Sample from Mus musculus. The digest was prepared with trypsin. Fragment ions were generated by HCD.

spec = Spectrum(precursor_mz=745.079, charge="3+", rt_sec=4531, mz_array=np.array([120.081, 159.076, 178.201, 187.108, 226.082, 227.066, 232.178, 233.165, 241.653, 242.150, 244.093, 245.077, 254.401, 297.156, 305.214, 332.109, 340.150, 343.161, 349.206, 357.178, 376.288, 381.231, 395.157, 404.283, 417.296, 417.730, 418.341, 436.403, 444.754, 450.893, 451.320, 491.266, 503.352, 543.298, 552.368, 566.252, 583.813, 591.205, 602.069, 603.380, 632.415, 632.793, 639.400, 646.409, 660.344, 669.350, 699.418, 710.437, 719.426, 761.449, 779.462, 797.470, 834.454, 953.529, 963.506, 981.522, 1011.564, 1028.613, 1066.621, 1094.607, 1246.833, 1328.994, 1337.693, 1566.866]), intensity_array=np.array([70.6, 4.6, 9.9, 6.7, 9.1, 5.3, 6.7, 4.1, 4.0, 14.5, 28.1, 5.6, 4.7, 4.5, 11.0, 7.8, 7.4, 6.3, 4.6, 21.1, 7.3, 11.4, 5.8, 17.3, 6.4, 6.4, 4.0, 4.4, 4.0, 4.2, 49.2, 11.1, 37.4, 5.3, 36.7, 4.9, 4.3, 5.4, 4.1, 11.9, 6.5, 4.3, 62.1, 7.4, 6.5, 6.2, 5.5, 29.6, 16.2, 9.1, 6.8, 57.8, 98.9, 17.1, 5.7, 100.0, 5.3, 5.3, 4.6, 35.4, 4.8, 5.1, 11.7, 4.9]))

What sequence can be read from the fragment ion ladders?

In neutral form, the 3+ precursor at m/z 745.079 has a mass of 2232.215 Da.

Reading from the C-terminal end, the y series starts at water plus a proton (19.018):
y1 451.320: +432.302 = K(+304.21)
y2 552.368: +101.048 = T
y3 639.400: +87.032 = S
y4 710.437: +71.037 = A
y5 797.470: +87.033 = S
y7 1011.564: +214.094 = possibly D + V
Last y -> MH+ (whole peptide): 1221.66 = a gap, left open

b series, read from the N-terminus, beginning at a proton (1.007):
b1 404.283: +403.276 = V with the terminal +304.21
b2 503.352: +99.069 = V
b4 719.426: +216.074 = possibly D + T, or E + S
b5 834.454: +115.028 = D
b6 981.522: +147.068 = F
b7 1094.607: +113.085 = L/I
b9 1337.693: +243.086 = possibly D + Q, or E + N, or G + W

The complement of y 1011.564 lies 128.06 from b 1094.607: Q
The complement of y 1011.564 lies 115.03 from b 1337.693: D
The complement of y 797.470 lies 99.07 from b 1337.693: V

These singly charged ions give only part of the sequence: [TMTpro]-VV{216.074}DFLQDVSASTK[TMTpro]. Any L could be I.

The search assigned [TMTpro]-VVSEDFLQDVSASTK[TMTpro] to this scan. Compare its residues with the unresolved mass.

216.074 = SE (calculated 216.075)
Peptide mass: 2232.213 Da (calculated).

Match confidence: almost certain
Peak assignments:
120.081,imm(F)
159.076,internal-SA
187.108,internal-VS
227.066,internal-ED-H2O
242.150,internal-LQ
244.093,internal-QD
245.077,internal-ED
305.214,cleaved tag
332.109,internal-SED
343.161,internal-QDV
357.178,internal-LQD
376.288,a1
404.283,b1
451.320,y1
503.352,b2
552.368,y2
639.400,y3
710.437,y4
719.426,b4
779.462,y5-H2O
797.470,y5
834.454,b5
953.529,a6
963.506,b6-H2O
981.522,b6
1011.564,y7
1094.607,b7
1337.693,b9